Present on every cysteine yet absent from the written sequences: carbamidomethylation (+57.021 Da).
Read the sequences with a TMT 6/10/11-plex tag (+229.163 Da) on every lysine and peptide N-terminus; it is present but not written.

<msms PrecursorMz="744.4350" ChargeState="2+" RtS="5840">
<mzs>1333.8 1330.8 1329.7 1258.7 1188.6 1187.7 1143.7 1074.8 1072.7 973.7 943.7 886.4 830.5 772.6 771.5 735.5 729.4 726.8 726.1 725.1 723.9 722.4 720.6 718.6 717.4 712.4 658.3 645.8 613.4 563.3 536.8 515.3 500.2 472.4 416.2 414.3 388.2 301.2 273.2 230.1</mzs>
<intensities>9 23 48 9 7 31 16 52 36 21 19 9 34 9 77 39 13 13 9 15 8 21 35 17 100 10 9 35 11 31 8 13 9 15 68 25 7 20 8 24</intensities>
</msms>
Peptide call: AITSDILEALGR, 99%
PTMs: only the fixed ones
Molecular formula: C62[13C]4H115N16[15N]O21
Calculated monoisotopic mass: 1486.8558 Da
Backbone bonds with an ion: 9 of 11
From protein: Periostin (POSTN, Q15063)
Species: Homo sapiens
Neutral mass: 1486.855 Da
Stretches of unproven order: L10-R12
Matched peaks:
416.2,y4
658.3,y6
771.5,y7
886.4,y8
1074.8,y10
1187.7,y11
301.2,b1
414.3,b2
515.3,b3
717.4,b5
830.5,b6
943.7,b7
1072.7,b8
1143.7,b9
273.2,a1
735.5,precursor-18(2+)
772.6,y7 isotope
1188.6,y11 isotope

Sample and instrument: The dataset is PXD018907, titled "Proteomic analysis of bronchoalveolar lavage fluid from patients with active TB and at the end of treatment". Sample organism: Homo sapiens. The sample: material: bronchoalveolar lavage fluid supernatant; mixed groups: active TB pretreatment and end of treatment in one TMT set; extract: albumin and IgG depleted, C18 StageTip fractionated peptides; fraction: fraction 6. Protease used: trypsin. Instrument: Orbitrap Fusion Lumos, CID. Fragment masses are of low resolution, good to about 0.5 m/z.